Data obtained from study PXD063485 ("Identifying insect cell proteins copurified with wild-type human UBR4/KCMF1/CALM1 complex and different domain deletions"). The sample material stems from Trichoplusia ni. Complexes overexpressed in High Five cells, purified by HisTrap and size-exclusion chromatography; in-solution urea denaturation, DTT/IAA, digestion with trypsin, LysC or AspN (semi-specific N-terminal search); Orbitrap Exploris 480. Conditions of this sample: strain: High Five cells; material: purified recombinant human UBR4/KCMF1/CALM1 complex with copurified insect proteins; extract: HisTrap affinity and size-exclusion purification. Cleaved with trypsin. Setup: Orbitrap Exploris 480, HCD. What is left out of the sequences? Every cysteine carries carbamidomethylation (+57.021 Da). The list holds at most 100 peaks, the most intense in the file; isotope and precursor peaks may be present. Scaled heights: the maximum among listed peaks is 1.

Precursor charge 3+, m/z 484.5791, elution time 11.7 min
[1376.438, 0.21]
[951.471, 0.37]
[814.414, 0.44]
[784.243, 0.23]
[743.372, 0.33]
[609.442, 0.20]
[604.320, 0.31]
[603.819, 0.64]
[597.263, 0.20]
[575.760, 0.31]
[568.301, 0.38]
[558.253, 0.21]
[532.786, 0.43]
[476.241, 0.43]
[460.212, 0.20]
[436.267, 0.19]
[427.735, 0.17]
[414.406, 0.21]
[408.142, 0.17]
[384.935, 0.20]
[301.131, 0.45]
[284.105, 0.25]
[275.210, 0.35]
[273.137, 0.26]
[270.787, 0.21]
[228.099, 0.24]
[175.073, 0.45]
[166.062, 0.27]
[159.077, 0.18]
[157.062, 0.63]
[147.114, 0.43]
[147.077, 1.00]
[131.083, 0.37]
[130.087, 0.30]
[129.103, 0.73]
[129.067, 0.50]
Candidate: SSAAALHAHTDDKK
Confidence: 99%
Modified residues: none
Mass error: -0.7 ppm
Intensity explained: 64%
Backbone bonds with an ion: 9 of 13
Protein match: [histone H3]-lysine(4) N-trimethyltransferase (LOC113503142, A0A7E5WK94)
Precursor neutral mass: 1450.715 Da
Peak identities: y_1 (147.114); y_2 (275.210); y_6 (743.372); y_7 (814.414); y_8 (951.471); y_8++ (476.241); y_9++ (532.786); y_10++ (568.301); y_11++ (603.819); b_2 (175.073); y_1-H2O (129.103); y_1-NH3 (130.087); b_2-H2O (157.062); b_3-H2O (228.099); a_2 (147.077); internal SA-CO (131.083); internal SA (159.077); y_11++ M+1 (604.320)